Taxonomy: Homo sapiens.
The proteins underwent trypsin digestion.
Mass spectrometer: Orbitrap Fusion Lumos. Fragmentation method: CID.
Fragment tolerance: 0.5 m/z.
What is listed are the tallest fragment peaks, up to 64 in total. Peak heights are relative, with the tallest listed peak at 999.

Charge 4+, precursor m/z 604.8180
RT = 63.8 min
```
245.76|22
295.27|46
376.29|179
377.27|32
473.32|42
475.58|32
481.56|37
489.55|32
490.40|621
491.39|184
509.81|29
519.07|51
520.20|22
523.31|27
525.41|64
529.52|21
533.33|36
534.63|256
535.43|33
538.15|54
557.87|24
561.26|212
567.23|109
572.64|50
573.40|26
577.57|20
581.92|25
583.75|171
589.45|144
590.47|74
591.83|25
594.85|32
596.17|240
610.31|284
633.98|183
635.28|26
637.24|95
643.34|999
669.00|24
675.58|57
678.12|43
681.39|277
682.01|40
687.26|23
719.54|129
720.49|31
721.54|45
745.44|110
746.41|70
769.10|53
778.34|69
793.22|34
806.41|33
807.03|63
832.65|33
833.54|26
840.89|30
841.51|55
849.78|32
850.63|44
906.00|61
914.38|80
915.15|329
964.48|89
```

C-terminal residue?
It is lysine (K).

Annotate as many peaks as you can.
376.29 -> y1 +K(+229.16) | 490.40 -> y2 +N | 589.45 -> y3 +V | 561.26 -> b3 +(+229.16)-SED | 721.54 -> b11²⁺ | 806.41 -> b13²⁺ +LG | 914.38 -> b15²⁺ +SE | 610.31 -> b15³⁺ | 643.34 -> b16³⁺ +V | 681.39 -> b17³⁺ +N | 473.32 -> y2-NH3 | 533.33 -> a3 | 719.54 -> y11²⁺ or b5 | 377.27 -> y1 M+1 | 491.39 -> y2 M+1 | 590.47 -> y3 M+1

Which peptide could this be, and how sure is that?
(+229.16)-SEDSALFTHHSLGSEVNK(+229.16) - 0.99